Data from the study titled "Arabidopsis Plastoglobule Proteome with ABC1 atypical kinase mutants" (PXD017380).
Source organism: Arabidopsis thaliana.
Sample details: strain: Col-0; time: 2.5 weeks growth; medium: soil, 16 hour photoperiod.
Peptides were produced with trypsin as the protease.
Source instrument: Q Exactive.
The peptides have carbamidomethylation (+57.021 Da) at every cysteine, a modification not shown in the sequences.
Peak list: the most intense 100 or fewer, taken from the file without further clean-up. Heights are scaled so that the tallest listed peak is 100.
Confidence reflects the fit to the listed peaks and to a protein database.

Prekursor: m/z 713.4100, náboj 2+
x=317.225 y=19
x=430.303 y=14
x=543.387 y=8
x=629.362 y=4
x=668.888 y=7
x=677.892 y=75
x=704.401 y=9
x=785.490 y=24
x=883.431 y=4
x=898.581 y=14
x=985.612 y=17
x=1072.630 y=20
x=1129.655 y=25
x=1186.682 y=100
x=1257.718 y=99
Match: APAGGSSINQLLGIK
Confidence: 0.99
Modified residues: none
Elemental formula: C62H108N18O20
Calculated mass: 1424.7987 Da
Precursor error: +4.7 ppm
Bond coverage: 10 of 14
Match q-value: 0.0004
Neutral mass: 1424.805 Da
Assigned peaks: 430.30 y4+ | 543.39 y5+ | 629.36 y13++ | 668.89 y14-H2O++ | 677.89 y14++ | 704.40 p-H2O++ | 785.49 y7+ | 883.43 b10+ | 898.58 y8+ | 985.61 y9+ | 1072.63 y10+ | 1129.66 y11+ | 1186.68 y12+ | 1257.72 y13+